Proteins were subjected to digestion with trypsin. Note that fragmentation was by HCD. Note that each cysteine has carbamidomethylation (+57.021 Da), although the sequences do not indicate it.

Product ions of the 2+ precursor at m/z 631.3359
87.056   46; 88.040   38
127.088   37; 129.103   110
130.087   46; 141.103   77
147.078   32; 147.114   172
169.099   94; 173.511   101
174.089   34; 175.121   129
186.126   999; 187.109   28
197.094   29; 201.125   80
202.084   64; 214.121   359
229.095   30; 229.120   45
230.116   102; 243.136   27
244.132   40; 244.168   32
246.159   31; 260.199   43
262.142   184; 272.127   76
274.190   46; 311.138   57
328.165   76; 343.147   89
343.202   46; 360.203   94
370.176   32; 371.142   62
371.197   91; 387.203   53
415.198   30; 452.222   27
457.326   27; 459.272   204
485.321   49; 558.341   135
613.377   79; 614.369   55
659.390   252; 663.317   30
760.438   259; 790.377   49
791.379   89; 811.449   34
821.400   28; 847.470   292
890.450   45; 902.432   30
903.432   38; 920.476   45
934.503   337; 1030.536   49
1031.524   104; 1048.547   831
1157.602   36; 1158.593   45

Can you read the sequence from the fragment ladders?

Neutral precursor mass: 1260.657 Da, from m/z 631.3359 at charge 2+.

Take water plus a proton (19.018) as the start and read the y series from the C-terminus:
y1 175.121: +156.103 = R
y2 246.159: +71.038 = A
y3 360.203: +114.044 = N
y4 459.272: +99.069 = V
y5 558.341: +99.069 = V
y6 659.390: +101.049 = T
y7 760.438: +101.048 = T
y8 847.470: +87.032 = S
y9 934.503: +87.033 = S
y10 1048.547: +114.044 = N
Whole peptide (MH+) minus the last y ion: 213.12 = a gap that may be G + R, or N + V (this step gives no order)

b series, N-terminal residue first, counted from a proton (1.007):
b2 214.121: +213.114 = a gap that may be G + R, or N + V (this step gives no order)
b3 328.165: +114.044 = N
b4 415.198: +87.033 = S

Sequence with mass gaps: {213.114}NSSTTVVNAR.

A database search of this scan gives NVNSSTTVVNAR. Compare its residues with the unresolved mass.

- NV: calculated 213.111, observed 213.114
The peptide's calculated mass is 1260.642 Da.

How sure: high, 99%
Matched peaks: 87.06 is a1, 174.09 is int(NS-CO), 175.12 is y1, 186.13 is a2, 197.09 is b2-NH3, 201.13 is int(TV), 202.08 is int(NS), 214.12 is b2, 246.16 is y2, 311.14 is b3-NH3, 328.17 is b3, 360.20 is y3, 387.20 is a4, 415.20 is b4, 459.27 is y4, 558.34 is y5, 659.39 is y6, 760.44 is y7, 847.47 is y8, 934.50 is y9, 1030.54 is y10-H2O, 1031.52 is y10-NH3, 1048.55 is y10